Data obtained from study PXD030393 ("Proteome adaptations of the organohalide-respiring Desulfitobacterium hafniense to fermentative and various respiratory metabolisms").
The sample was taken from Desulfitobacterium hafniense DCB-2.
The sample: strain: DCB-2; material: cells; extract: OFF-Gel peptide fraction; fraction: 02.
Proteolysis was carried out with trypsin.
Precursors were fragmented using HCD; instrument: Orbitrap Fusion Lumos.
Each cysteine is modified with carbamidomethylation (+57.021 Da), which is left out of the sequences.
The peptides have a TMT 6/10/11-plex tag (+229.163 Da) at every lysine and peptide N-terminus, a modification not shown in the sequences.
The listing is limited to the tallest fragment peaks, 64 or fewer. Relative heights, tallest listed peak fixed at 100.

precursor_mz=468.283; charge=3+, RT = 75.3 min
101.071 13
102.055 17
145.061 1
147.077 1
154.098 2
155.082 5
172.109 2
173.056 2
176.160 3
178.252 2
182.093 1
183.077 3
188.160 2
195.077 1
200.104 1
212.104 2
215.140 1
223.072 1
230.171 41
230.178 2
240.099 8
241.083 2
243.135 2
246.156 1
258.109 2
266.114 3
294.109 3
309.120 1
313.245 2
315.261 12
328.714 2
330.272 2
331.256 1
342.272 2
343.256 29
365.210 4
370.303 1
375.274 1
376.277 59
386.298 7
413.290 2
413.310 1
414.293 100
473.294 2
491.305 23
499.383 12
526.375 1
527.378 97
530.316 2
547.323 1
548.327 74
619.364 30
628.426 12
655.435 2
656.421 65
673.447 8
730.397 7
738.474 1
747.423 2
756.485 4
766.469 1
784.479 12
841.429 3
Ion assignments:
y1 +K	376.277
y2 +D	491.305
y2 2+	246.156
y3 +G	548.327
y4 +A	619.364
y5 +Q	747.423
b1 +I	343.256
b2 +A	414.293
b3 +L	527.378
b4 +E	656.421
b5 +Q	784.479
y2-H2O	473.294
y3-H2O	530.316
y5-NH3	730.397
y5-H2O 2+	365.210
b5-H2O	766.469
a1	315.261
a2	386.298
a3	499.383
a4	628.426
a5	756.485
GD-CO internal	145.061
QA-CO internal	172.109
GD internal	173.056
QA internal	200.104
LE-CO internal	215.140
EQ-H2O internal	240.099
LE internal	243.135
EQ internal	258.109
imm Q	101.071
imm E	102.055
whole tag	230.171
Peptide matches:
#1 IALEQAGDK 99%
Mods: only the fixed ones
Theoretical neutral mass: 1401.8233 Da
Intensity explained: 91%
Bonds covered: 8 of 8
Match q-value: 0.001
Protein match: Bifunctional purine biosynthesis protein PurH (purH, B8FP05)
Protein's organism: Desulfitobacterium hafniense
Stretches of unproven order: none